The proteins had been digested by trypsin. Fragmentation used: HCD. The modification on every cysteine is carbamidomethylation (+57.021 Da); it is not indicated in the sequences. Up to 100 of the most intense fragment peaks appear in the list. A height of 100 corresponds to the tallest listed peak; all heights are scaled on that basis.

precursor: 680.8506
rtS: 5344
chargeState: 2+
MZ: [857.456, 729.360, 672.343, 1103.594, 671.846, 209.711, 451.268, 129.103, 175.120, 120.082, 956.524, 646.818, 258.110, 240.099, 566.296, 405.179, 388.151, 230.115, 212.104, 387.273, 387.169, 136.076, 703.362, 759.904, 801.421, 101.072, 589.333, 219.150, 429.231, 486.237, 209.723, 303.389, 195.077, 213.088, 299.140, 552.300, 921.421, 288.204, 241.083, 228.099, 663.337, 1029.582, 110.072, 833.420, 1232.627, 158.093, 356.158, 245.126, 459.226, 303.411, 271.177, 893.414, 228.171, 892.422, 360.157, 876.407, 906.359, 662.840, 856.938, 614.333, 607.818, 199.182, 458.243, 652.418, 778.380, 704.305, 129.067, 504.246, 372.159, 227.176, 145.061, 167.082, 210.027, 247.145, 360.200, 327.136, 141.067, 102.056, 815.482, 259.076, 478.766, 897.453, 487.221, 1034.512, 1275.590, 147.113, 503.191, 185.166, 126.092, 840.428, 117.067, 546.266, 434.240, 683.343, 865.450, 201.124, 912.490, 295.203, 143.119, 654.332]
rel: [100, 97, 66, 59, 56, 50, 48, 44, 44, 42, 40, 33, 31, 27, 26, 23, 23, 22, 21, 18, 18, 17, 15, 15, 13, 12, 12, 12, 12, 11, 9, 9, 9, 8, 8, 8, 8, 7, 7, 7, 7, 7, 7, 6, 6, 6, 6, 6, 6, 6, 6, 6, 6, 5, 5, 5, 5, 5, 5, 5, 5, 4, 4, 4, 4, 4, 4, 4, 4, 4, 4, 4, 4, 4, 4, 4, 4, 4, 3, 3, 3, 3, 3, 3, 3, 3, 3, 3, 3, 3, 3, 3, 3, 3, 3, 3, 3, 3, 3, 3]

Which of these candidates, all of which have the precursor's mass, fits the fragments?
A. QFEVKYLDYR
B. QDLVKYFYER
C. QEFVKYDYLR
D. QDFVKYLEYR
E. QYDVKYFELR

QEFVKYDYLR, option C. Match counts for b and y ions: 10 for A, 2 for B, 15 for C, 2 for D and 3 for E.

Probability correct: 99%
Explained peaks: 101.072 = a1, 102.056 = immonium E, 120.082 = immonium F, 136.076 = immonium Y, 158.093 = y1-17, 175.120 = y1, 219.150 = FV-28 internal, 228.171 = VK internal, 230.115 = a2, 240.099 = b2-18, 241.083 = b2-17, 247.145 = FV internal, 258.110 = b2, 271.177 = y2-17, 288.204 = y2, 387.169 = b3-18, 388.151 = b3-17, 405.179 = b3, 429.231 = y6^2+, 434.240 = y3-17, 451.268 = y3, 478.766 = y7^2+, 486.237 = b4-18, 487.221 = b4-17, 504.246 = b4, 552.300 = y8^2+, 566.296 = y4, 607.818 = y9-18^2+, 614.333 = b5-18, 671.846 = precursor-18^2+, 672.343 = precursor-17^2+, 729.360 = y5, 778.380 = b6-17, 840.428 = y6-17, 857.456 = y6, 892.422 = b7-18, 893.414 = b7-17, 956.524 = y7, 1103.594 = y8, 1232.627 = y9